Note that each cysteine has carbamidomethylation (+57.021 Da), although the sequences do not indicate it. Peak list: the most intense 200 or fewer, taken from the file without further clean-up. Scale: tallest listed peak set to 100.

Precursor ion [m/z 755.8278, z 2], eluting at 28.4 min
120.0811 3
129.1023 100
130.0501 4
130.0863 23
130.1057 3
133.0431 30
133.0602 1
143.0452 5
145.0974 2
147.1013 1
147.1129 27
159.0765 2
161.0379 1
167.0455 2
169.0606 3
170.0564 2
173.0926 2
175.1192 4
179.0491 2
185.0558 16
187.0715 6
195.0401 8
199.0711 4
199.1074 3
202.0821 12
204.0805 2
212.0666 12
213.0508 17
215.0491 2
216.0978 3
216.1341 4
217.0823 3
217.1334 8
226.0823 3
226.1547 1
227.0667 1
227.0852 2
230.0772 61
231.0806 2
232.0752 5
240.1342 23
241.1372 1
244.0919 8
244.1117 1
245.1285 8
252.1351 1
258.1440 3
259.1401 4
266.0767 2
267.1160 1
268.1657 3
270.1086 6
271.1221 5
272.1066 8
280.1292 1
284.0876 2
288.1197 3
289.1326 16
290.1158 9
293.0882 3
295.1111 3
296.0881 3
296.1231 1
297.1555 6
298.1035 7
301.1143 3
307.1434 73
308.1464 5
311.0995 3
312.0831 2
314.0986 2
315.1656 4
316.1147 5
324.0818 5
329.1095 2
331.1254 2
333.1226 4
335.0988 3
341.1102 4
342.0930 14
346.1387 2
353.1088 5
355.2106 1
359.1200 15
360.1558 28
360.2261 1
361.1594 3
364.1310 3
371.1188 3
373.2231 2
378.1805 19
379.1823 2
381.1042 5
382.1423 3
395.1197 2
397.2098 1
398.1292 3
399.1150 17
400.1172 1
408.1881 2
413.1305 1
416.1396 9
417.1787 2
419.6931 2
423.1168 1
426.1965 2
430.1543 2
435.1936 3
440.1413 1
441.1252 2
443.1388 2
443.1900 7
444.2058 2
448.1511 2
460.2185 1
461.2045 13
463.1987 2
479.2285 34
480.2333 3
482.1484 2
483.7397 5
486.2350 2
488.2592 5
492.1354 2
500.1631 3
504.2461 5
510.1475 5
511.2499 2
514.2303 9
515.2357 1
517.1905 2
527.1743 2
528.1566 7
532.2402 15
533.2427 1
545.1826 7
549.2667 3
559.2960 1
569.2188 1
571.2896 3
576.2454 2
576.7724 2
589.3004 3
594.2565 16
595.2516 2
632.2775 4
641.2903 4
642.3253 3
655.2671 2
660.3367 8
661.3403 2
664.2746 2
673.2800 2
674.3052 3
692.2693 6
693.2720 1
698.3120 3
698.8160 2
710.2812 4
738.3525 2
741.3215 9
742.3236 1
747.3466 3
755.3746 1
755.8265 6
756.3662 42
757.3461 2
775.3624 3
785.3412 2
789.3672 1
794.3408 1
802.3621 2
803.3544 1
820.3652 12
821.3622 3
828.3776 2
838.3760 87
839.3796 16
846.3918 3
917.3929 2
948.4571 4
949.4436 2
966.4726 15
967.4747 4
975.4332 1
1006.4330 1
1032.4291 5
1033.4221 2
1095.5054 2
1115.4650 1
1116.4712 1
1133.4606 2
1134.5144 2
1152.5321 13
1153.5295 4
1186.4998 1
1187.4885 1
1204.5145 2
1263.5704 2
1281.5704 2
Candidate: DNEGEKPFDTACK (0.99)
Molecular formula: C62H95N17O25S
Calculated monoisotopic mass: 1509.6406 Da
Precursor mass error: +0.3 ppm
Share of listed intensity explained: 76%
Cleavages seen: 12 of 12
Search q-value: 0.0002
Protein's organism: Treponema denticola
Observed mass: 1509.641 Da
Residues the ladder does not order: none
Fragment matches:
120.0811	Imm-F
129.1023	y1-H2O
130.0863	y1-NH3
130.1057	y1-H2O M+1
133.0431	Imm-C(cam)
145.0974	internal-TA-CO
147.1129	y1
159.0765	internal-EG-CO
169.0606	internal-EG-H2O
173.0926	internal-TA
187.0715	internal-EG
199.0711	internal-DT-H2O
202.0821	a2
204.0805	internal-AC-CO
212.0666	b2-H2O
213.0508	b2-NH3
216.0978	internal-NE-CO
217.0823	internal-DT
217.1334	internal-PF-CO
226.0823	internal-NE-H2O
226.1547	internal-KP
230.0772	b2
231.0806	b2 M+1
232.0752	internal-AC
240.1342	internal-EK-H2O
241.1372	internal-EK-H2O M+1
244.0919	internal-NE
245.1285	internal-PF
258.1440	internal-EK
270.1086	internal-DTA-H2O
288.1197	internal-DTA
289.1326	y2-H2O
290.1158	y2-NH3
297.1555	internal-GEK-H2O
298.1035	internal-EGE-H2O
301.1143	internal-NEG
307.1434	y2
308.1464	y2 M+1
315.1656	internal-GEK
316.1147	internal-EGE
331.1254	a3
333.1226	internal-TAC
341.1102	b3-H2O
342.0930	b3-NH3
359.1200	b3
360.1558	internal-PFD
361.1594	internal-PFD M+1
373.2231	internal-KPF
378.1805	y3
379.1823	y3 M+1
398.1292	b4-H2O
399.1150	b4-NH3
400.1172	b4-NH3 M+1
416.1396	b4
419.6931	y7++
430.1543	internal-NEGE
444.2058	internal-EGEK
448.1511	internal-DTAC
461.2045	internal-PFDT
479.2285	y4
480.2333	y4 M+1
483.7397	y8++
517.1905	a5
527.1743	b5-H2O
528.1566	b5-NH3
532.2402	internal-PFDTA
533.2427	internal-PFDTA M+1
545.1826	b5
576.2454	y5-H2O
576.7724	y10++
594.2565	y5
641.2903	y11++
655.2671	b6-H2O
673.2800	b6
692.2693	internal-PFDTAC
693.2720	internal-PFDTAC M+1
698.3120	y12++
698.8160	y12++ M+1
741.3215	y6
742.3236	y6 M+1
755.8265	precursor++
820.3652	y7-H2O
821.3622	y7-H2O M+1
838.3760	y7
839.3796	y7 M+1
917.3929	b8
948.4571	y8-H2O
949.4436	y8-NH3
966.4726	y8
967.4747	y8 M+1
1032.4291	b9
1095.5054	y9
1115.4650	b10-H2O
1116.4712	b10-H2O M+1
1134.5144	y10-H2O
1152.5321	y10
1153.5295	y10 M+1
1186.4998	b11-H2O
1187.4885	b11-NH3
1204.5145	b11
1263.5704	y11-H2O
1281.5704	y11

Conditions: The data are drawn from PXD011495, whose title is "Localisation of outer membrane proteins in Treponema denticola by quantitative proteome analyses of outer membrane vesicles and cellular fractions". Sample source (organism): Treponema denticola ATCC 35405. Recorded for this sample: strain: ATCC 35405. Enzymatic digestion was performed using trypsin. The peptides were measured on Q Exactive.